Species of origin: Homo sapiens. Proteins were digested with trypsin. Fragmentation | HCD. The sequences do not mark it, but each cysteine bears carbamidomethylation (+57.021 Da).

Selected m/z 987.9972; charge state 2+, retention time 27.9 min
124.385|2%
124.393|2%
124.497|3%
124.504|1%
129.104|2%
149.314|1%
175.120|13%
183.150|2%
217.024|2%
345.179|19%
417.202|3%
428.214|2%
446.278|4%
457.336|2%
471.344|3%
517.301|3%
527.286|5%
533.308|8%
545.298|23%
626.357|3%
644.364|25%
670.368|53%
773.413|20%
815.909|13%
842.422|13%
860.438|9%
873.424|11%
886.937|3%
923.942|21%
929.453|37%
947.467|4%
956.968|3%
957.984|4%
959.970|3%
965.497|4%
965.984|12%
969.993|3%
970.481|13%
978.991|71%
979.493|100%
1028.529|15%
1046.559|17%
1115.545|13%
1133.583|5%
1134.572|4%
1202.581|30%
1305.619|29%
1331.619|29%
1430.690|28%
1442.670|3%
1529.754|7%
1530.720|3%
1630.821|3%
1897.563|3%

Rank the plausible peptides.
KTDTVVESSVSGDHSGTLR (confidence 0.99)

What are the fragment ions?
y1 = 175.120, b3 = 345.179, int TDTV = 417.202, b4-H2O = 428.214, y4 = 446.278, a5 = 517.301, b5-H2O = 527.286, y5 = 533.308, b5 = 545.298, b6-H2O = 626.357, b6 = 644.364, y6 = 670.368, b7 = 773.413, y16^2 = 815.909, y8 = 842.422, b8 = 860.438, y17^2 = 873.424, y18^2 = 923.942, y9 = 929.453, b9 = 947.467, precursor-H2O^2 = 978.991, precursor-NH3^2 = 979.493, y10 = 1028.529, y11 = 1115.545, b11 = 1133.583, y12 = 1202.581, b13 = 1305.619, y13 = 1331.619, y14 = 1430.690, b14 = 1442.670, y15 = 1529.754, y16 = 1630.821